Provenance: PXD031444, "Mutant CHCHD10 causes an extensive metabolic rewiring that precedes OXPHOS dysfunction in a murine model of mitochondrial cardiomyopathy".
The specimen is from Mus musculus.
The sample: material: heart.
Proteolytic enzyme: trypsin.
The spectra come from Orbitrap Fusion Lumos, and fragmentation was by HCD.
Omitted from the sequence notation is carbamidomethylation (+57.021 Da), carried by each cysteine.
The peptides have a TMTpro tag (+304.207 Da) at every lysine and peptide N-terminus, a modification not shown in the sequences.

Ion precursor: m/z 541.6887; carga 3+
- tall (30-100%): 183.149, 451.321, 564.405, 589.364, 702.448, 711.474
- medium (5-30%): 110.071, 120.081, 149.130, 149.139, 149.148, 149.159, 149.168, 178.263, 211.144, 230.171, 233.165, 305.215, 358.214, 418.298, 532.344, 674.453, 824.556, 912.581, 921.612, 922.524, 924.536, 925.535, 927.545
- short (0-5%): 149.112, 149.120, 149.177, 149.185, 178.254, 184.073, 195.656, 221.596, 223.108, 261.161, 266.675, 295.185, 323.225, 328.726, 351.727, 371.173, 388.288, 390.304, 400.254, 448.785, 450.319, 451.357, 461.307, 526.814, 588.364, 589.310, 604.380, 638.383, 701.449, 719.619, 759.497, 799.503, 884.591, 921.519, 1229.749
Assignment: INGLPIFLK
Confidence: confident, 99%
Alternatives: -
Modified residues: only the fixed ones; Chemical formula: C66[13C]14H133N13[15N]4O17; Precursor mass error: +1.6 ppm; Cleavages seen: 8 of 8; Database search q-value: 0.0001; From protein: Beta-mannosidase (Manba, Q8K2I4); Residues: 345-353; Taxon: Mus musculus; Measured neutral mass: 1622.044 Da; Residues whose order the peaks leave open: none
Interpreted peaks: immonium F = 120.081, internal-LP-CO = 183.149, internal-LP = 211.144, internal-IF-CO = 233.165, internal-IF = 261.161, intact tag = 305.215, internal-PIF = 358.214, a1 = 390.304, b1 = 418.298, y1 = 451.321, y5++ = 461.307, b2 = 532.344, y2 = 564.405, b3 = 589.364, a4 = 674.453, b4 = 702.448, y3 = 711.474, b5 = 799.503, y4 = 824.556, a6 = 884.591, b6 = 912.581, y5 = 921.612